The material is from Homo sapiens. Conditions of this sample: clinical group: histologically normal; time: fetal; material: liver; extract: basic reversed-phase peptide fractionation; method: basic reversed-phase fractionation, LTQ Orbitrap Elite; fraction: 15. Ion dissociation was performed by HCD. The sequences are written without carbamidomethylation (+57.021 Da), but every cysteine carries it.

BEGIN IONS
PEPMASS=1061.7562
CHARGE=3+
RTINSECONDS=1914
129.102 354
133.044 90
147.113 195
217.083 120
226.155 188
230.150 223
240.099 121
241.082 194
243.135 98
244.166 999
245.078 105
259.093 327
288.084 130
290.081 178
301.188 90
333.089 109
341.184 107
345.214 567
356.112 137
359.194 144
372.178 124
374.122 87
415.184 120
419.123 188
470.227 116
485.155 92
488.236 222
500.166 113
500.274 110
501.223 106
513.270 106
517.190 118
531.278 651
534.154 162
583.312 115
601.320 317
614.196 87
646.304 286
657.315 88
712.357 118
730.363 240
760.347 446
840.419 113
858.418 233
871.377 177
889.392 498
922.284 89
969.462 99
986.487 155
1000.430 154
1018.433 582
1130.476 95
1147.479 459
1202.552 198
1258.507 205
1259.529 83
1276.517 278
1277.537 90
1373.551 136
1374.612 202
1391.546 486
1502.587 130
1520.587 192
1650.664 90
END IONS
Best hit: TKEELEQQTDGDCEEDEEEENDGETPK [very strong, 99%]
Modified residues: only the fixed ones | Molecular formula: C124H191N33O63S | Mass error: -0.3 ppm | Source protein: Translocation protein SEC62 (SEC62, Q99442) | Position in protein: 367-393 | Protein's organism: Homo sapiens | Observed mass: 3182.247 Da | Stretches of unproven order: T1-K2, T9-D10, G11-D12, C13-E14, G23-E24
Matched peaks: 129.102 = y1-H2O; 133.044 = Imm-C(cam); 147.113 = y1; 217.083 = int. TD; 226.155 = y2-H2O; 230.150 = b2; 241.082 = int. EE-H2O; 243.135 = int. EL; 244.166 = y2; 245.078 = int. ED; 259.093 = int. EE; 288.084 = int. DGD; 290.081 = int. CE; 333.089 = int. GDC; 341.184 = b3-H2O; 345.214 = y3; 356.112 = int. EED-H2O; 359.194 = b3; 372.178 = int. EEL; 374.122 = int. EED; 419.123 = int. CEE; 470.227 = b4-H2O; 488.236 = b4; 500.274 = int. KEEL; 501.223 = int. EELE; 513.270 = y5-H2O; 531.278 = y5; 534.154 = int. DCEE; 583.312 = b5-H2O; 601.320 = b5; 646.304 = y6; 712.357 = b6-H2O; 730.363 = b6; 760.347 = y7; 858.418 = b7; 871.377 = y8-H2O; 889.392 = y8; 969.462 = b8-NH3; 986.487 = b8; 1000.430 = y9-H2O; 1018.433 = y9; 1147.479 = y10; 1202.552 = b10; 1258.507 = y11-H2O; 1276.517 = y11; 1374.612 = b12; 1391.546 = y12; 1502.587 = y13-H2O; 1520.587 = y13